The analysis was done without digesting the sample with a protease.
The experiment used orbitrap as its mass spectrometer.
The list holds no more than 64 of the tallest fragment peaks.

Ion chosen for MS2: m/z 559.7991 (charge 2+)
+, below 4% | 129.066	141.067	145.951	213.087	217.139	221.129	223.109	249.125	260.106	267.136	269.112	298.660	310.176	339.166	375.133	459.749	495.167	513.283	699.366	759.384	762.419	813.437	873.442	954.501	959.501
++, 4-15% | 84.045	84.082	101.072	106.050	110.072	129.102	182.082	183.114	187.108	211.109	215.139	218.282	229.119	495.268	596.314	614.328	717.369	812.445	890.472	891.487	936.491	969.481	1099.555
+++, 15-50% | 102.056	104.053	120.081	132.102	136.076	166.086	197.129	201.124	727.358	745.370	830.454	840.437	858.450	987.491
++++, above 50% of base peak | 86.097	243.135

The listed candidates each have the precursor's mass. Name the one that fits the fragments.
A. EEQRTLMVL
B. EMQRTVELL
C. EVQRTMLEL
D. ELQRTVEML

EVQRTMLEL, labeled C. Matching the b and y ions to the spectrum gives 3 for A, 4 for B, 10 for C and 4 for D.

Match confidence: very strong, 99%
Peaks accounted for: y1 +L (132.10), y6 (762.42), y7 +Q (890.47), y8(2+) +V (495.27), b2 +EV (229.12), b4 +QR (513.28), b5 +T (614.33), b6 +M (745.37), b7 +L (858.45), b8 +E (987.49), y2-H2O (243.14), y7-NH3 (873.44), b2-H2O (211.11), b3-H2O (339.17), b5-H2O (596.31), b5-H2O(2+) (298.66), b6-H2O (727.36), b7-H2O (840.44), b8-H2O (969.48), a1 (102.06), a2 (201.12), a6 (717.37), a7 (830.45), a8 (959.50), Imm-E-H2O (84.05), Imm-L/I (86.10), Imm-Q (101.07), Imm-M (104.05)